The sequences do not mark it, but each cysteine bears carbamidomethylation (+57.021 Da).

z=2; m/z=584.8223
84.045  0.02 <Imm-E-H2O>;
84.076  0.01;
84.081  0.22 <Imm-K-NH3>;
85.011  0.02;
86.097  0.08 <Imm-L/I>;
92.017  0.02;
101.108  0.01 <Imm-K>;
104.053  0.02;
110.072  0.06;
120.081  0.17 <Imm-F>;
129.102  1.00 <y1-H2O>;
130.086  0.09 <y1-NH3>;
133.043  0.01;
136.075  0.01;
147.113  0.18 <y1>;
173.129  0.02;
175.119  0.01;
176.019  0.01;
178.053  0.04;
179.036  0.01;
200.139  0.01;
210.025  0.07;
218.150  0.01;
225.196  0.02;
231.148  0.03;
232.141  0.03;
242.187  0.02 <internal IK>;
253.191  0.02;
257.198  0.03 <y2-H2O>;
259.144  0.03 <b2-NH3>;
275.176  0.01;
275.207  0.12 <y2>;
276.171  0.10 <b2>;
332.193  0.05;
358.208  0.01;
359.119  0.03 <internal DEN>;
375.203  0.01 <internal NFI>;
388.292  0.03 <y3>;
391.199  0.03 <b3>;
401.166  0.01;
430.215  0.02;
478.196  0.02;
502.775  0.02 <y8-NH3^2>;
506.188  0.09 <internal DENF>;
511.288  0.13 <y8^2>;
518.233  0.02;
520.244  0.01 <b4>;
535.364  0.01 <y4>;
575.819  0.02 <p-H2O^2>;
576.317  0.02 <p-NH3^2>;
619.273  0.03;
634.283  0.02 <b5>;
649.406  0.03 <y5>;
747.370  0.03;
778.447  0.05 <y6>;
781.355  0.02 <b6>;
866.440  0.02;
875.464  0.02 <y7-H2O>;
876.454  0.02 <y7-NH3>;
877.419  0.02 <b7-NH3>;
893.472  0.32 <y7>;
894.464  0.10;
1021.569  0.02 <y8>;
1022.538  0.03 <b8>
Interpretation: FKDENFIKK - 0.99
Modified residues: none | Elemental formula: C55H85N13O15 | Calculated monoisotopic mass: 1167.6288 Da | Intensity explained: 80% | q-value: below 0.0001 | Neutral mass: 1167.630 Da | Order not fixed by the main ion series: none

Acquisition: The biological material was derived from Arabidopsis thaliana. The proteins were cleaved with trypsin.